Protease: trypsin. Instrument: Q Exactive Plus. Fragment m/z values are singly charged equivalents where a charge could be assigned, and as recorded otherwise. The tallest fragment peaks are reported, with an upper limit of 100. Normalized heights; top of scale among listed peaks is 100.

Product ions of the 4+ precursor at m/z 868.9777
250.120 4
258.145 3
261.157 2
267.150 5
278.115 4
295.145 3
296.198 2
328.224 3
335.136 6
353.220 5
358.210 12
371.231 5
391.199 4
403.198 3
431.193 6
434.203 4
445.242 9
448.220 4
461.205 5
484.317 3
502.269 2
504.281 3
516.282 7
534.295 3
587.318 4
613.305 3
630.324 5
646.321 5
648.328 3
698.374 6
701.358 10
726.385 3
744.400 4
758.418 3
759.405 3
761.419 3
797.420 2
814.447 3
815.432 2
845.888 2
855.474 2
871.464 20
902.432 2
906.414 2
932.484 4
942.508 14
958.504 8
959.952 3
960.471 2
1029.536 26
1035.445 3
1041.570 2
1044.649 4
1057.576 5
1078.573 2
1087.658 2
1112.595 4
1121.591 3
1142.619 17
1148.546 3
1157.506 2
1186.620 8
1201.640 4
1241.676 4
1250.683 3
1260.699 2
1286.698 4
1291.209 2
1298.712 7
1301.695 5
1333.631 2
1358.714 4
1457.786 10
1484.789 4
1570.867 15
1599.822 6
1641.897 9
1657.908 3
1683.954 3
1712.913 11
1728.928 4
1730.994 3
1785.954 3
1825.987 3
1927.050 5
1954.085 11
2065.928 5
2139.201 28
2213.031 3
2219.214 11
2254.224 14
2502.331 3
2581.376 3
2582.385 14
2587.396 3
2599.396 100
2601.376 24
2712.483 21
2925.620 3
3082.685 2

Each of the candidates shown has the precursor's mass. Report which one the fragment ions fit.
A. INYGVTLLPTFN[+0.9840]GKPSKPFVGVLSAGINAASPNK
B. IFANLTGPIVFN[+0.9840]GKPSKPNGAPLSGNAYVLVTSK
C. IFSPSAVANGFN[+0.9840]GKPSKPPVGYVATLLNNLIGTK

Answer: A
Totals of matched b and y ions: 25 for A, 6 for B and 3 for C.

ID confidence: 90%
Peaks accounted for:
2599.396	y(26)
2139.201	y(22)
1029.536	y(11)
2712.483	y(27)
871.464	y(9)
1142.619	y(12)
942.508	y(10)
2254.224	y(23)
2582.385	y(26)-17
358.210	y(3)
1954.085	y(20)
701.358	y(7)
445.242	y(4)
1641.897	y(17)
1298.712	y(14)
516.282	y(5)
335.136	NYG internal
431.193	b(4)-17
371.231	GVTL internal
646.321	PTFN[+0.9840]GK internal
461.205	PTFN[+0.9840] internal
630.324	b(6)-18
278.115	NY internal
1241.676	y(13)
448.220	b(4)
250.120	NY-28 internal
587.318	y(6)
744.400	b(7)-17
434.203	NYGV internal
391.199	b(3)
2581.376	y(26)-18
761.419	b(7)
258.145	GVT internal
328.224	TLL internal
814.447	y(8)
2502.331	y(25)
648.328	b(6)
1291.209	y(26)-18(2+)
797.420	y(8)-17
3082.685	y(31)
261.157	y(2)